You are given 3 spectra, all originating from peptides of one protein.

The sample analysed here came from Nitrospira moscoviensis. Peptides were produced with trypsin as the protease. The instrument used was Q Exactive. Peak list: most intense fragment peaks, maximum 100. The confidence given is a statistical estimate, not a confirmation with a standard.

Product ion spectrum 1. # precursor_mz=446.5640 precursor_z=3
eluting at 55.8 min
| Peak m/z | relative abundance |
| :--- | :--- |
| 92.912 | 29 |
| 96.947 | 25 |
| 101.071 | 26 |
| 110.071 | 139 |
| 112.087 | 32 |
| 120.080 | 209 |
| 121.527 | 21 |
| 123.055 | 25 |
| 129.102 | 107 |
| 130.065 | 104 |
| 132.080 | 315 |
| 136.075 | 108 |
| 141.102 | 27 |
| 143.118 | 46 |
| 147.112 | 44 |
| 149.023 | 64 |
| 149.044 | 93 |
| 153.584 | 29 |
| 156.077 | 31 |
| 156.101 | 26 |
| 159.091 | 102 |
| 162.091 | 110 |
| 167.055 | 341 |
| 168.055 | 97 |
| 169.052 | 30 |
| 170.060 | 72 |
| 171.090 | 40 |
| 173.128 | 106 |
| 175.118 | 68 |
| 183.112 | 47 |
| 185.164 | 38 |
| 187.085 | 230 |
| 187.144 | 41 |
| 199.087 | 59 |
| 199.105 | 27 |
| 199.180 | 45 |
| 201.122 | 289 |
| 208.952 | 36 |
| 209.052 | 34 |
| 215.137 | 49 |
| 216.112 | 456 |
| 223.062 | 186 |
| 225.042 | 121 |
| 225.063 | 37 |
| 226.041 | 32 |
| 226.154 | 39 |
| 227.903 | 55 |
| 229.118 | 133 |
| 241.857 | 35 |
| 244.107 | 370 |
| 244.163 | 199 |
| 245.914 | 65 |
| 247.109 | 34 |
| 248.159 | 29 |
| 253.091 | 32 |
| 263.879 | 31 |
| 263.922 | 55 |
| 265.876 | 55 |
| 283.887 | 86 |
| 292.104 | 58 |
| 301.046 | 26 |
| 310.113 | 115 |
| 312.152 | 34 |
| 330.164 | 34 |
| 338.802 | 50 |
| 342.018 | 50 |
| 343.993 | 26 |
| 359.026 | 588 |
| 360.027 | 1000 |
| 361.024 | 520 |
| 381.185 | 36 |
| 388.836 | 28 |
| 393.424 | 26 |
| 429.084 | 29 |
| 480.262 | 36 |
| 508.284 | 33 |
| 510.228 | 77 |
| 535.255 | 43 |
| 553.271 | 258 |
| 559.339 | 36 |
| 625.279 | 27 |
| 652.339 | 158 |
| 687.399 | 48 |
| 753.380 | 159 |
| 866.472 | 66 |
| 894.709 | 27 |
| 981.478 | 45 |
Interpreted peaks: 147.112: y1 +K, 244.163: y2 +P, 553.271: y5 +GDH, 652.339: y6 +V, 753.380: y7 +T, 866.472: y8 +I, 244.107: b2 +GW, 129.102: y1-H2O, 226.154: y2-H2O, 535.255: y5-H2O, 216.112: a2, 310.113: GDH internal, 312.152: DIT-H2O internal, 330.164: DIT internal, 110.071: imm. H, 159.091: imm. W
Likeliest peptide: GWIDITVGDHPK
Conf.: 99%

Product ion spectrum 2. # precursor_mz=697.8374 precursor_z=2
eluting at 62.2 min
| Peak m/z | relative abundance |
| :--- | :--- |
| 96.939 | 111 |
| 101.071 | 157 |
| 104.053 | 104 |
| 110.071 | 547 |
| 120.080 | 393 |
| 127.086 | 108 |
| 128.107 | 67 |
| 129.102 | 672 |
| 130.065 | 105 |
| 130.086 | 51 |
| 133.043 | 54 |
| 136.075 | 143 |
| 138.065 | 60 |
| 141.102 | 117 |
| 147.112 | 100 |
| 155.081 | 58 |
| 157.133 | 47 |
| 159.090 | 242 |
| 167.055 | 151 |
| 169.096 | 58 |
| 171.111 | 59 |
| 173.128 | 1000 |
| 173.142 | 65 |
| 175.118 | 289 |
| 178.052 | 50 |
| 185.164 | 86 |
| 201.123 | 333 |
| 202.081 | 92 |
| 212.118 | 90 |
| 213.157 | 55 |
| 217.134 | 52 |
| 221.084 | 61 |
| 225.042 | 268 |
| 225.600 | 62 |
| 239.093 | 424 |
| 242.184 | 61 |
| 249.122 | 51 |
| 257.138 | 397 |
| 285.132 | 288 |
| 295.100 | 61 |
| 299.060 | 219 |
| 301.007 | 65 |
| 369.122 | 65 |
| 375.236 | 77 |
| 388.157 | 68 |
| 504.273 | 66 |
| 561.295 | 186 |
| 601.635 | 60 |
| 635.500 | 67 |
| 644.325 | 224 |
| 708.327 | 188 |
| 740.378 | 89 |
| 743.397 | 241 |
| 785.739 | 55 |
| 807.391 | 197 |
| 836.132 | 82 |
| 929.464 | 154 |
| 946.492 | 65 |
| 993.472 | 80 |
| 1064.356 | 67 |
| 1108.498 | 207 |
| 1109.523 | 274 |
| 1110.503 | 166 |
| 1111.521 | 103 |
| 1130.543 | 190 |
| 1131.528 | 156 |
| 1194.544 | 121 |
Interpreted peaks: 175.118: y1 +R, 375.236: y3 +LS, 504.273: y4 +E, 561.295: y5 +G, 708.327: y6 +M(+15.99), 807.391: y7 +V, 993.472: y8 +W, 1194.544: y10 +SN, 201.123: b2 +TV, 743.397: y7-CH4SO, 1130.543: y10-CH4SO, 173.128: a2, 388.157: SNW internal, 104.053: imm. M, 159.090: imm. W
Likeliest peptide: TVSNWVM(+15.99)GELSR
Conf.: 99%

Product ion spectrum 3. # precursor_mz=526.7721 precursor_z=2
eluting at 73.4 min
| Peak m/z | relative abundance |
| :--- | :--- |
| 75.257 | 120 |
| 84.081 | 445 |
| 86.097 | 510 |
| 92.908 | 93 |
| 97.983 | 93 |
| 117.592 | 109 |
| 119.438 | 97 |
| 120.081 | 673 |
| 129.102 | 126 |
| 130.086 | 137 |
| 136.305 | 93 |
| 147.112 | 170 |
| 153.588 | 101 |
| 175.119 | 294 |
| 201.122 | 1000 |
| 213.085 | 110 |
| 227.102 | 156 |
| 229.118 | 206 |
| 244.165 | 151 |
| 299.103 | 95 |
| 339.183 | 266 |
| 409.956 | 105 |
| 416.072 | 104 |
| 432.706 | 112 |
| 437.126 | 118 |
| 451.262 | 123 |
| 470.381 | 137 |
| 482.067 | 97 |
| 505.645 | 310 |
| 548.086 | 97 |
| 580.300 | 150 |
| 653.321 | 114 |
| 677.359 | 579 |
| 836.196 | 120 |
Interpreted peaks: 175.119: y1 +R, 451.262: y3 +LY, 580.300: y4 +E, 677.359: y5 +P, 339.183: y5²⁺, 229.118: b2 +DI, 201.122: a2, 227.102: PE internal, 86.097: imm. L/I, 120.081: imm. F
Likeliest peptide: DIFPELYR
Conf.: 99%

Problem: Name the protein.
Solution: Aspartyl/glutamyl-tRNA(Asn/Gln) amidotransferase subunit B (gatB, A0A0K2GFU3).

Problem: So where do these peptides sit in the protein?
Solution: GWIDITVGDHPK (103-114), TVSNWVMGELSR (341-352), DIFPELYR (390-397).

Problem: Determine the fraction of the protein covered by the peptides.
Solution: Together they cover 32 out of 476 residues (7%).